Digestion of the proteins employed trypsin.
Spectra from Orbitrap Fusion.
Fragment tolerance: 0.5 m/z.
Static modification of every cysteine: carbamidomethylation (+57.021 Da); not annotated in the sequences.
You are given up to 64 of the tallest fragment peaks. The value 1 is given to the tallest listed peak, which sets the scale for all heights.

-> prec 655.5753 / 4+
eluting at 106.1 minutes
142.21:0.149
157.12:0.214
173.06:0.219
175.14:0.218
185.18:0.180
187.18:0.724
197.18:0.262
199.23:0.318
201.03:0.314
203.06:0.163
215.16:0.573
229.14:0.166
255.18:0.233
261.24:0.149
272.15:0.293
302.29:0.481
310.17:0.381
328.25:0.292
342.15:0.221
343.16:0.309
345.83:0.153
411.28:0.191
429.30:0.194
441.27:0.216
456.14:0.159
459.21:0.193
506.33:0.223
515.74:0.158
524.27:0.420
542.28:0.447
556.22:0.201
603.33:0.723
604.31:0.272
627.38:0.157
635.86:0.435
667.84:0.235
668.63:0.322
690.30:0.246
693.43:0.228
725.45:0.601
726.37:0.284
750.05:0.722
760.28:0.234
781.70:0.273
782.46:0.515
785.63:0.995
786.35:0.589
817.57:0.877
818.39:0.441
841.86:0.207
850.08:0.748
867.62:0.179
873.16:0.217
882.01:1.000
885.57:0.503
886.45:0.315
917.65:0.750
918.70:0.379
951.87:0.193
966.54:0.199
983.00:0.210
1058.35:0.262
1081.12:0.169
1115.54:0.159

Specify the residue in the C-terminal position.
R, arginine.

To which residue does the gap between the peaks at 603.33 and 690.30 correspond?
Observed difference: 86.97. Matching residue: serine (S). Residue mass: 87.03.

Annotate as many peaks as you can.
m/z 157.12: y1-H2O
m/z 175.14: y1
m/z 187.18: a2
m/z 197.18: b2-H2O
m/z 215.16: b2
m/z 255.18: y2-NH3
m/z 272.15: y2
m/z 302.29: y5++
m/z 310.17: b3-H2O
m/z 328.25: b3
m/z 343.16: y3
m/z 345.83: y6++
m/z 441.27: b4
m/z 506.33: y4
m/z 556.22: b5
m/z 603.33: y5
m/z 604.31: y5 isotope
m/z 627.38: a6
m/z 667.84: y11++
m/z 690.30: y6
m/z 725.45: y12++
m/z 781.70: y13++
m/z 786.35: b7
m/z 817.57: y14++
m/z 882.01: y15++
m/z 917.65: y16++
m/z 966.54: y8
m/z 983.00: y17++

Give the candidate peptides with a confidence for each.
LTILDVMAEAIDRPDEM[Oxidation]SPYAPR
Assignment confidence: near certain
Lower-ranked matches: nothing close

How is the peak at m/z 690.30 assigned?
m/z: 690.30 | Ion: y6 | Description: the last 6 residues (SPYAPR), charge 1+

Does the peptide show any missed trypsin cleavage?
No missed sites.

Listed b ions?
b2, b3, b4, b5 and b7.